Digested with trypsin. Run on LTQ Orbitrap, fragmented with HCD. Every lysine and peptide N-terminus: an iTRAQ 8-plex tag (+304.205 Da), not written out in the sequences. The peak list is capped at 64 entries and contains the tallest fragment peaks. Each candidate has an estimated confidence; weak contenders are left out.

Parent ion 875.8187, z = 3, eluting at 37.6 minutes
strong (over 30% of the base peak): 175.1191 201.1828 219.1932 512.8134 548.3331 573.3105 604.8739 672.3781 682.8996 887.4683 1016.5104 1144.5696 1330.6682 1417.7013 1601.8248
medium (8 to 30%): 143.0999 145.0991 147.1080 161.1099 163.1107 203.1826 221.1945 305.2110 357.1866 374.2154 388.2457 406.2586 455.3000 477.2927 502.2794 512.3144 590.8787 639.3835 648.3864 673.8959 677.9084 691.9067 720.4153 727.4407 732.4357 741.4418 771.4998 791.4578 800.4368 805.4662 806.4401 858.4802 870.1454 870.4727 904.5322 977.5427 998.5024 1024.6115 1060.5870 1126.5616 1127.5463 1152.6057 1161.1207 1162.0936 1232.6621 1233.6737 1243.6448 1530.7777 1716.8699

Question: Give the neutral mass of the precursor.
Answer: Applying (m/z − 1.00728) × 3 yields 2624.434 Da.

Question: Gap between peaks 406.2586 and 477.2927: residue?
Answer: The residue matching the gap of 71.0341 is alanine (A), residue mass 71.0371.

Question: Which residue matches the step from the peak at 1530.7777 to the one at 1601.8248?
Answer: Taking the difference yields 71.0471, in agreement with alanine (A), residue mass 71.0371.

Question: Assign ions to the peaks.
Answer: [(175.12, "y1"), (305.21, "intact tag"), (357.19, "y3-NH3"), (374.22, "y3"), (406.26, "b1"), (455.30, "b3^2+"), (477.29, "b2"), (502.28, "y4"), (512.81, "b4^2+"), (548.33, "b5^2+"), (573.31, "y5"), (604.87, "b6^2+"), (639.38, "b7-H2O^2+"), (648.39, "b7^2+"), (672.38, "y6"), (682.90, "b8-H2O^2+"), (691.91, "b8^2+"), (732.44, "b9-H2O^2+"), (741.44, "b9^2+"), (800.44, "y7"), (805.47, "b10^2+"), (870.15, "precursor-NH3^3+"), (870.47, "precursor-NH3^3+ isotope"), (887.47, "y8"), (977.54, "b13^2+"), (998.50, "y9-H2O"), (1016.51, "y9"), (1024.61, "b4"), (1126.56, "y10-H2O"), (1127.55, "y10-NH3"), (1144.57, "y10"), (1243.64, "y11"), (1330.67, "y12"), (1417.70, "y13"), (1530.78, "y14"), (1601.82, "y15"), (1716.87, "y16")]

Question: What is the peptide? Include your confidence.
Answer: TAKDALSSVQESQVAQQAR [0.99]

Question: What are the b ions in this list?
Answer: b1, b2, b3, b4, b5, b6, b7, b8, b9, b10 and b13.

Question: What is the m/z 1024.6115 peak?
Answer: The m/z 1024.6115 peak is b4, meaning the first 4 residues (TAKD), charge 1+.

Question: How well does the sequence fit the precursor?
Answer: A theoretical m/z of 875.8187 puts the error at 0.0 ppm.

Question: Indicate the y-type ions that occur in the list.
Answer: y1, y3, y4, y5, y6, y7, y8, y9, y10, y11, y12, y13, y14, y15 and y16.